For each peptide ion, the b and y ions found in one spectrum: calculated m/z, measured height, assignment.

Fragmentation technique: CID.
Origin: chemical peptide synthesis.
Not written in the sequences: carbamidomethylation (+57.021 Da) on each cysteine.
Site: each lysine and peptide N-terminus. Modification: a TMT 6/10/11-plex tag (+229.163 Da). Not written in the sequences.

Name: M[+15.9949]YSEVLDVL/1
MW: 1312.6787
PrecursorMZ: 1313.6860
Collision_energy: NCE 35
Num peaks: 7
540.269 2 b2
627.301 2 b3
756.344 14 b4
855.412 27 b5
968.496 26 b6
1083.523 100 b7
1182.591 100 b8

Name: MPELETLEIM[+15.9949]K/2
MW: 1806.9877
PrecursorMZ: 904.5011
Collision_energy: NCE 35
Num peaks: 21
361.211 69 b1
376.276 22 y1
458.263 5 b2
523.311 12 y2
587.306 29 b3
636.395 19 y3
700.390 21 b4
724.399 5 y10^2
765.438 20 y4
829.433 39 b5
878.522 12 y5
930.480 12 b6
979.570 23 y6
1043.564 20 b7
1108.612 14 y7
1172.607 45 b8
1221.696 20 y8
1285.691 23 b9
1350.739 3 y9
1432.727 13 b10
1447.792 100 y10

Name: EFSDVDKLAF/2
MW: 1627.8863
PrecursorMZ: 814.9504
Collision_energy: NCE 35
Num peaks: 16
359.213 11 b1
506.281 6 b2
593.313 4 b3
635.848 2 y9^2
640.350 16 b7^2
696.892 31 b8^2
707.465 51 y4
708.340 55 b4
732.411 100 b9^2
807.409 6 b5
822.492 3 y5
921.561 24 y6
922.436 68 b6
1036.588 4 y7
1123.620 8 y8
1270.688 10 y9